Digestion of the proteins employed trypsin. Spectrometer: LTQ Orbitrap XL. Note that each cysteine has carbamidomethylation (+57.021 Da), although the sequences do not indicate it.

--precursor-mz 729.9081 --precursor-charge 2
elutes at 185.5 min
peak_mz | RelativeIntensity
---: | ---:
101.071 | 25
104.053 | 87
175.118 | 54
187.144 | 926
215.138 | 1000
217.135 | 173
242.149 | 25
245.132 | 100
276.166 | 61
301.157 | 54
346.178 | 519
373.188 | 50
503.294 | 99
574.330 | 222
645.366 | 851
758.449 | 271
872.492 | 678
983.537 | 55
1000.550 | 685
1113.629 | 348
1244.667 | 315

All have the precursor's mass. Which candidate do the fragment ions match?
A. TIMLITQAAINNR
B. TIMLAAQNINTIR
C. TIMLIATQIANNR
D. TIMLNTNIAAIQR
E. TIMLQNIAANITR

E. Matched fragment ions of the b and y series: 7 for A, 7 for B, 7 for C, 6 for D and 12 for E.

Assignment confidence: firm, 99%
Assigned peaks:
101.071  Q immonium
104.053  M immonium
175.118  y1
187.144  a2
215.138  b2
217.135  internal-IM-CO
242.149  internal-LQ
245.132  internal-IM
276.166  y2
346.178  b3
373.188  internal-MLQ
503.294  y4
574.330  y5
645.366  y6
758.449  y7
872.492  y8
1000.550  y9
1113.629  y10
1244.667  y11